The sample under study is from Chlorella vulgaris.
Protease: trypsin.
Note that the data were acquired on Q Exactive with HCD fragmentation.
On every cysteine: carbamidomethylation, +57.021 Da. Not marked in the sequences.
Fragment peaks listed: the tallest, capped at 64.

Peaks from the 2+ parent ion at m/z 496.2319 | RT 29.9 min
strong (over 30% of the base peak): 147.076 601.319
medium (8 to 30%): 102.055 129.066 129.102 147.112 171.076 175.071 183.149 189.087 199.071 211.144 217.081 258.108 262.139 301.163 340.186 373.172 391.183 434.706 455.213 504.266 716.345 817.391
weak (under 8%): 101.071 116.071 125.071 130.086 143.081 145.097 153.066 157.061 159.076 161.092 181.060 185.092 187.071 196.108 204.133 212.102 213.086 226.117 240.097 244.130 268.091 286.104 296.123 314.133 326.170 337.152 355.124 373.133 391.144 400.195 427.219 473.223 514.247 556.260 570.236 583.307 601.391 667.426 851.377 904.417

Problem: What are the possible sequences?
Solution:
1. SSTDPLEDK	99%

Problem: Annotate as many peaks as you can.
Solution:
ion	m/z
y5	601.319
a2	147.076
b2	175.071
y2	262.139
imm E	102.055
int(DPLE)	455.213
y3-18	373.172
y7	817.391
y6	716.345
y3	391.183
y5^2	301.163
int(PLE)	340.186
int(PL-28)	183.149
y1	147.112
int(PL)	211.144
int(ST-18)	171.076
y4	504.266
y1-18	129.102
int(TD)	217.081
b3-18	258.108
int(TD-18)	199.071
int(ST)	189.087
b2-18	157.061
y1-17	130.086
y5-18	583.307
int(ST-28)	161.092
y7-18^2	400.195
int(DPL)	326.170
y8	904.417
int(DP)	213.086
b4-18	373.133
b4	391.144
y2-18	244.130
int(TDP)	314.133
int(DP-28)	185.092
int(TDPL)	427.219
int(TDP-18)	296.123

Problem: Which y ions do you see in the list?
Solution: y1, y2, y3, y4, y5, y6, y7 and y8.

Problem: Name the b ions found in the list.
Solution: b2 and b4.